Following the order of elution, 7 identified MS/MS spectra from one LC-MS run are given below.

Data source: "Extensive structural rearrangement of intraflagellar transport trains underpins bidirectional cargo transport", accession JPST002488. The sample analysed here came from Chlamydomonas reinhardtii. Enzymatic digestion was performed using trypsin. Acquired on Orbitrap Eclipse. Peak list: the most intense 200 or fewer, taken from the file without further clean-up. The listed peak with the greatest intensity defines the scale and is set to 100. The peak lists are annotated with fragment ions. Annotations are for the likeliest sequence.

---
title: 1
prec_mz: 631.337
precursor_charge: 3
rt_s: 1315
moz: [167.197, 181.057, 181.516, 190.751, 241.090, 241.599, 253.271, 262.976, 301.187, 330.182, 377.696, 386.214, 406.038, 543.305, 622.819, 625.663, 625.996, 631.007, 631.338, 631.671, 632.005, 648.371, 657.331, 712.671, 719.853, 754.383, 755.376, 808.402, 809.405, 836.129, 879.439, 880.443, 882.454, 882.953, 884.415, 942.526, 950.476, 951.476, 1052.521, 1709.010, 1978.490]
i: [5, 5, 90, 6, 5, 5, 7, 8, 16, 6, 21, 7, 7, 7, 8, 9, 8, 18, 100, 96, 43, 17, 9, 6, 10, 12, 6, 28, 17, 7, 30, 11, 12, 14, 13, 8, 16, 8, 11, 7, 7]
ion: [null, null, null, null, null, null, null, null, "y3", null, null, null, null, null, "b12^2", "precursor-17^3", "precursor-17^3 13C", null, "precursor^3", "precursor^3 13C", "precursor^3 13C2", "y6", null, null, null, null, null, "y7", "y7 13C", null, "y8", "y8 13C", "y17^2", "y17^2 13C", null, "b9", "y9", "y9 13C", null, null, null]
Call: KPTKGEISTAAC[Carbamidomethyl]TFVGPK
Probability: 90%
Species: Chlamydomonas reinhardtii

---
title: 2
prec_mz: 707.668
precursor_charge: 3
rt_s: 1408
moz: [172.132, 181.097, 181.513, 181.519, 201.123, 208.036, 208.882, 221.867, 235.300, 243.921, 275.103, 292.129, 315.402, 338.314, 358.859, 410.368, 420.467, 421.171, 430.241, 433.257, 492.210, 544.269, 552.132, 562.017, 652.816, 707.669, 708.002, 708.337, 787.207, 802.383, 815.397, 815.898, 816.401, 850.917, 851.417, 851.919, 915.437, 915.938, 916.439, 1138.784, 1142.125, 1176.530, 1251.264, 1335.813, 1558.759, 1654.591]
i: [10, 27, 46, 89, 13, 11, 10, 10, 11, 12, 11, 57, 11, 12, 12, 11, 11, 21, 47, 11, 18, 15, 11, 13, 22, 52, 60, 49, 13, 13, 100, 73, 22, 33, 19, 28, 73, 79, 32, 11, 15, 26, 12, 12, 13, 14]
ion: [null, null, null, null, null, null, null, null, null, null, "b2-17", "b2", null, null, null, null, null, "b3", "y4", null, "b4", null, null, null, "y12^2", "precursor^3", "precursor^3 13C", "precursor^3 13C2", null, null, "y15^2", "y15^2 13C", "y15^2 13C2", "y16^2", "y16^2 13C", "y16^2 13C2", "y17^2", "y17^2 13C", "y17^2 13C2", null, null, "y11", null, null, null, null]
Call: YQEAPVEKGPNYAEDPTGR
Probability: 90%
Species: Chlamydomonas reinhardtii

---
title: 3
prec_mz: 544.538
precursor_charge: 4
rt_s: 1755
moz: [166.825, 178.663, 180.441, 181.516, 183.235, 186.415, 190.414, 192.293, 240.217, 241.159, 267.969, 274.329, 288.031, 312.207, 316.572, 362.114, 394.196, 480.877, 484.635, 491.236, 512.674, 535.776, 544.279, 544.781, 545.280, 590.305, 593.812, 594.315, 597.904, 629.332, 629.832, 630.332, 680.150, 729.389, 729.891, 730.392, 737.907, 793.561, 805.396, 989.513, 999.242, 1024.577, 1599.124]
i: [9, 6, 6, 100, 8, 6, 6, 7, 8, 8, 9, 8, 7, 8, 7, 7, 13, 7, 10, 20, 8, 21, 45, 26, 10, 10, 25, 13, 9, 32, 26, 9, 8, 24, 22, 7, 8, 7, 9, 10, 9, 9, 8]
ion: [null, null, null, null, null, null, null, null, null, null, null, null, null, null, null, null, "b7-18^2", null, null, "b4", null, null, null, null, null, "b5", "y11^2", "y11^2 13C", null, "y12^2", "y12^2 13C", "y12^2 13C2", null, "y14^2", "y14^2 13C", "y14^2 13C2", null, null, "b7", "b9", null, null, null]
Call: RGYNVQSLAVGPSEREGLSR
Probability: 90%
Species: Chlamydomonas reinhardtii

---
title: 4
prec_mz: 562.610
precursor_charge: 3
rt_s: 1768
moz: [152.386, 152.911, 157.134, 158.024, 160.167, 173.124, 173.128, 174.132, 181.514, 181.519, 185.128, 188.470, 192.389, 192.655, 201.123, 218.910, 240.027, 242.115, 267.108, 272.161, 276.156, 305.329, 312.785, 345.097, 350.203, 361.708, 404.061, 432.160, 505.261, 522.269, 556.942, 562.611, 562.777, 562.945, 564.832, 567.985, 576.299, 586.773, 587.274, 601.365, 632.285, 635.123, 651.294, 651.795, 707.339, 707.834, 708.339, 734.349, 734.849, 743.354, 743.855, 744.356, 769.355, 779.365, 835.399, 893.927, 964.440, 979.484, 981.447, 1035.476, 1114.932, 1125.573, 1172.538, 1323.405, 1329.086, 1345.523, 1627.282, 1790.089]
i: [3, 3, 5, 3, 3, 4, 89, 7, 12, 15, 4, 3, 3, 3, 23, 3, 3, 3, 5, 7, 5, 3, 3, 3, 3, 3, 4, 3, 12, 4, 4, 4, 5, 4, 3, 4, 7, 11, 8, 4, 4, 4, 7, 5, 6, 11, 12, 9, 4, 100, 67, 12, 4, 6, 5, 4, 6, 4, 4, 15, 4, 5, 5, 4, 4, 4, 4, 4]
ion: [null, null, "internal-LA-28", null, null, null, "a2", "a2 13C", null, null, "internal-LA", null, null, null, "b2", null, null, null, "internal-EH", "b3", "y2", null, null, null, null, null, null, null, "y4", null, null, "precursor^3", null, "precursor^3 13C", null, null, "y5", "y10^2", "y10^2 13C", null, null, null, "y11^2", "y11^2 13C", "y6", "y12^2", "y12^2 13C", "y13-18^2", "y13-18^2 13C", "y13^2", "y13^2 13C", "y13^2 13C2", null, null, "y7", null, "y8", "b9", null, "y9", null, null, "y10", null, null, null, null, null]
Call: SLAIEHAEQMATQEK
Probability: 99%
Species: Chlamydomonas reinhardtii

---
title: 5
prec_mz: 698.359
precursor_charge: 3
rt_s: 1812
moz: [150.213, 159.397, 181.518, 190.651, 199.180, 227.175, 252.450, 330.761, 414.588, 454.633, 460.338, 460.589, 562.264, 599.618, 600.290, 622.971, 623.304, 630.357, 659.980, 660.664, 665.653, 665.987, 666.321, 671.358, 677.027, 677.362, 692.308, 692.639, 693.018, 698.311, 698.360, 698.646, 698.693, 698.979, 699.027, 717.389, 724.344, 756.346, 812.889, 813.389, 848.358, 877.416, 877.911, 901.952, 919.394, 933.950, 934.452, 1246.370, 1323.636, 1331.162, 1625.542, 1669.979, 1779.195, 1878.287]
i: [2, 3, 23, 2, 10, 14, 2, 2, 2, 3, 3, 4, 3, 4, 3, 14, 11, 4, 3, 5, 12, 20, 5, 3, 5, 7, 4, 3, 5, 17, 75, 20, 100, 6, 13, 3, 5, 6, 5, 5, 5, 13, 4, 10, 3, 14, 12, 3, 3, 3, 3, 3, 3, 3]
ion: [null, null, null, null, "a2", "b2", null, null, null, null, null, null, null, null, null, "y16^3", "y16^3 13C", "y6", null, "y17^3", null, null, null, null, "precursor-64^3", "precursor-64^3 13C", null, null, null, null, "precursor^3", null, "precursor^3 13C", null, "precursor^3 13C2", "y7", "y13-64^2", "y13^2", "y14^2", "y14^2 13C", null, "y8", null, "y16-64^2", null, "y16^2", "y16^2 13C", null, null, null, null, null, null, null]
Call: LLLEINHM[Oxidation]VHC[Carbamidomethyl]SPATVSR
Probability: 90%

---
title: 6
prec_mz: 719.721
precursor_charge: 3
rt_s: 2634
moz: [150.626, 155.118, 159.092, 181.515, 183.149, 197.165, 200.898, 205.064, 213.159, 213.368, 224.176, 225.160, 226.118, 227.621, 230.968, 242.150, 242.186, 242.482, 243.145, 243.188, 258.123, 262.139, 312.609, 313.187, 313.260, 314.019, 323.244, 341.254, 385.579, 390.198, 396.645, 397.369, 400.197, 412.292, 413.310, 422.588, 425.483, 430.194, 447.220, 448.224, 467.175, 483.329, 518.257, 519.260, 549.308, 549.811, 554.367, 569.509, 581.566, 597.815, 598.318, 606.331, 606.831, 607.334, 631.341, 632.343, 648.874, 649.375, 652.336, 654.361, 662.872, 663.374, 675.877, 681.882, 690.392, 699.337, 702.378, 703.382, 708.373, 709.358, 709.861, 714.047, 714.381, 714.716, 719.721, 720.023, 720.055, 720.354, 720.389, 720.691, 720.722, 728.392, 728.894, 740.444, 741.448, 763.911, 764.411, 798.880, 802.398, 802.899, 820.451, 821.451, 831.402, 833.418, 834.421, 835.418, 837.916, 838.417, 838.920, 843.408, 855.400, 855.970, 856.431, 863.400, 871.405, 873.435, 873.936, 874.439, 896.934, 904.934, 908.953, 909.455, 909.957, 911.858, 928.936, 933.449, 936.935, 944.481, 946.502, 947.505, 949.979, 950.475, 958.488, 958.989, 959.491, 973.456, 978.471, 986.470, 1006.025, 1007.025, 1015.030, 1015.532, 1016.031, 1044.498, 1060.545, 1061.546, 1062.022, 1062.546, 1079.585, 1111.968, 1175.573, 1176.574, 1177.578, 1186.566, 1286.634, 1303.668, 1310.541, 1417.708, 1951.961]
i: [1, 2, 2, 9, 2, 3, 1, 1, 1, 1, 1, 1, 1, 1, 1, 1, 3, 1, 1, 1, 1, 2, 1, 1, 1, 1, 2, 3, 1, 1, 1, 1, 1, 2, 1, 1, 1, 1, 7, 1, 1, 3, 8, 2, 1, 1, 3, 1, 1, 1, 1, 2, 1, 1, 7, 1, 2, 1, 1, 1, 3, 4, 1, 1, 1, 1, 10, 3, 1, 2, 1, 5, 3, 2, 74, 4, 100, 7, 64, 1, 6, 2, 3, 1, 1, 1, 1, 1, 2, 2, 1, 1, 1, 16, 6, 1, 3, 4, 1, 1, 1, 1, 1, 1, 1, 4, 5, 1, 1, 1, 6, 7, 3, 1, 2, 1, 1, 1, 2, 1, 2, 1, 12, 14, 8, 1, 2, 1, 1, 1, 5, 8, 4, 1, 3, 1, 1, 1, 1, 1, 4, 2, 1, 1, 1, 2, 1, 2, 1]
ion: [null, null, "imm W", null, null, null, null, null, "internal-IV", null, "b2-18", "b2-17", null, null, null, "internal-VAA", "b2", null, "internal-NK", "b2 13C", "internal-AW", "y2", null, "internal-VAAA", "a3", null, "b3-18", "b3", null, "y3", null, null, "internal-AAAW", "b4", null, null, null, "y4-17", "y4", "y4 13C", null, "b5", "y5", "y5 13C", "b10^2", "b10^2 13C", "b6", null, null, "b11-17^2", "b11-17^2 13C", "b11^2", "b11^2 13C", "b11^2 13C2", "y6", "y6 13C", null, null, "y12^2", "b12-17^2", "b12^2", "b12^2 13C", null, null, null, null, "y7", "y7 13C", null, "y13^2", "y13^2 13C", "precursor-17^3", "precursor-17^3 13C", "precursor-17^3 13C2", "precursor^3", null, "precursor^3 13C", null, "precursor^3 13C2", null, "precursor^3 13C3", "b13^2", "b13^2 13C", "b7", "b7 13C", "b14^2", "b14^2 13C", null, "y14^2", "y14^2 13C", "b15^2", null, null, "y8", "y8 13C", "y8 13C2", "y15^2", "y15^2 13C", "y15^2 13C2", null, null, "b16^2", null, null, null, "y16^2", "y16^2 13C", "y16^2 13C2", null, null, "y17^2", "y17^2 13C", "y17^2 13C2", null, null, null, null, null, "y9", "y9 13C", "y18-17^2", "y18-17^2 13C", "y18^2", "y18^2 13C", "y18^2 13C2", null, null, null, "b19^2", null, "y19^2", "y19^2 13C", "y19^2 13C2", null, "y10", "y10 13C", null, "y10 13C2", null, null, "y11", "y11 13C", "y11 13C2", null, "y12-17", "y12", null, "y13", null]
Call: KIVAAAWNKDNIMALAGQDK
Probability: 99%
Species: Chlamydomonas reinhardtii

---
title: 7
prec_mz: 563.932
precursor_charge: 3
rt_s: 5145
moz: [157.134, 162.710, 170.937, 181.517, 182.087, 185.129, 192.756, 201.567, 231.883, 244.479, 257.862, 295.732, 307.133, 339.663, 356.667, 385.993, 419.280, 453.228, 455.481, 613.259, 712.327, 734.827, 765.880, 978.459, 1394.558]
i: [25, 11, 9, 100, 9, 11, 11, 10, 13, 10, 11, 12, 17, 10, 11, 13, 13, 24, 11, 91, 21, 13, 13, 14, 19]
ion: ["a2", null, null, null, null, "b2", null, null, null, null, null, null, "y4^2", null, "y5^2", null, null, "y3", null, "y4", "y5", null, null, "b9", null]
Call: ALEMLTGDFVC[Carbamidomethyl]MFR
Probability: 90%
Species: Chlamydomonas reinhardtii